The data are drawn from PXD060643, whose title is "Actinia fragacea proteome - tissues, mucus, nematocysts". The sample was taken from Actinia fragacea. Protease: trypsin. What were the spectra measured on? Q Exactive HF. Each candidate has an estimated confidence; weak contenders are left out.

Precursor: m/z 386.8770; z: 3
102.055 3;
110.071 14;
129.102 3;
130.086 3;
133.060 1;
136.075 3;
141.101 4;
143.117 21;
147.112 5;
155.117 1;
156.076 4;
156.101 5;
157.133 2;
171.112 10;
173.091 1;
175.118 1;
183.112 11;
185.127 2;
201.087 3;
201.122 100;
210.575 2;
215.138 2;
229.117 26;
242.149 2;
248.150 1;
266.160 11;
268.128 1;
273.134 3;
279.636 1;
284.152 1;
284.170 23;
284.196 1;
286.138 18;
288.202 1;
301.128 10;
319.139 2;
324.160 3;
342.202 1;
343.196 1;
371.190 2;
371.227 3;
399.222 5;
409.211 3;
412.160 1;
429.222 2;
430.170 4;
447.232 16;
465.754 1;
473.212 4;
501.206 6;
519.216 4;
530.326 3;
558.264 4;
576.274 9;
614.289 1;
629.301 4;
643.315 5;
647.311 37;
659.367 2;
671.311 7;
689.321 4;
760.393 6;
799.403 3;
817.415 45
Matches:
- IDIGIAEYHK: 99%
Modifications: none
Elemental formula: C53H83N13O16
Monoisotopic mass: 1157.6081 Da
Intensity explained: 86%
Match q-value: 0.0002
Stretches of unproven order: I1-D2
Fragment assignments: [(102.06, "imm E"), (110.07, "imm H"), (129.10, "y1-H2O"), (130.09, "y1-NH3"), (136.08, "imm Y"), (143.12, "internal IG-CO"), (147.11, "y1"), (157.13, "internal IA-CO"), (171.11, "internal IG"), (173.09, "internal AE-CO"), (185.13, "internal IA"), (201.09, "internal AE"), (201.12, "a2"), (229.12, "b2"), (242.15, "internal GIA"), (266.16, "y2-H2O"), (273.13, "internal YH-CO"), (279.64, "y4-H2O 2+"), (284.17, "y2"), (284.20, "internal IGI"), (286.14, "internal DIG"), (301.13, "internal YH"), (324.16, "y5 2+"), (342.20, "b3"), (371.19, "internal GIAE"), (371.23, "a4"), (399.22, "b4"), (409.21, "y7 2+"), (412.16, "internal EYH-H2O"), (429.22, "y3-H2O"), (430.17, "internal EYH"), (447.23, "y3"), (465.75, "y8 2+"), (501.21, "internal AEYH"), (558.26, "y4-H2O"), (576.27, "y4"), (629.30, "y5-H2O"), (647.31, "y5"), (760.39, "y6"), (799.40, "y7-H2O"), (817.42, "y7")]